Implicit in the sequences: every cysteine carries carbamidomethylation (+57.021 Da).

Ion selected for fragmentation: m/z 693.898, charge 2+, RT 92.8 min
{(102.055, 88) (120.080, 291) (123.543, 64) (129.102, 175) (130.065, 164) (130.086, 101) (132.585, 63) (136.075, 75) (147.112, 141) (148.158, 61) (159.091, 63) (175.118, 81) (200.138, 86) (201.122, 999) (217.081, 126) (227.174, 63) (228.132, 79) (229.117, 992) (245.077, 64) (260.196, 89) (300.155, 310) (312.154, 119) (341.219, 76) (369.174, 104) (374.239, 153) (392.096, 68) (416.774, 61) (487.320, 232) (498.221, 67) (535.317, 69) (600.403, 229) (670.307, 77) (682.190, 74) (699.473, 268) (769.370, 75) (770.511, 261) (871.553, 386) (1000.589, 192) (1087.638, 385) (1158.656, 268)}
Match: DLASETAVLLNIK (0.99)
Chemical formula: C61H107N15O21 | Backbone bonds with an ion: 11 of 12 | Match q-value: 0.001 | Organism: Marchantia polymorpha | Measured neutral mass: 1385.781 Da | Termini: one end was not made by the enzyme | Order not fixed by the main ion series: D1-L2
Peaks accounted for:
- 102.06: E immonium
- 129.10: y1-18
- 130.09: y1-17
- 147.11: y1
- 200.14: int. LN-28
- 201.12: a2
- 217.08: int. SE
- 227.17: int. LL
- 228.13: int. LN
- 229.12: b2
- 260.20: y2
- 300.16: b3
- 341.22: int. LLN
- 369.17: b4-18
- 374.24: y3
- 487.32: y4
- 498.22: b5-18
- 535.32: y10-18^2
- 600.40: y5
- 670.31: b7-18
- 699.47: y6
- 769.37: b8-18
- 770.51: y7
- 871.55: y8
- 1000.59: y9
- 1087.64: y10
- 1158.66: y11

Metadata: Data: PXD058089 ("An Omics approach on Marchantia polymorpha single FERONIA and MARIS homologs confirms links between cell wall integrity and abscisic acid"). Biological source: Marchantia polymorpha. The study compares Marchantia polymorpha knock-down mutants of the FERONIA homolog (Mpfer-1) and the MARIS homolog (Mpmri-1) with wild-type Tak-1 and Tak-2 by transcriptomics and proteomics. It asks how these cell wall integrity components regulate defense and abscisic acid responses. Experimental condition: run type: fraction series; material: thallus with rhizoids; pooled conditions: Tak-1, Tak-2, Mpfer-1, Mpmri-1; extract: strong cation exchange fractionation; fraction: SCX fraction 6. Proteins were cut into peptides with trypsin. MS/MS on Q Exactive Plus, fragmentation by HCD.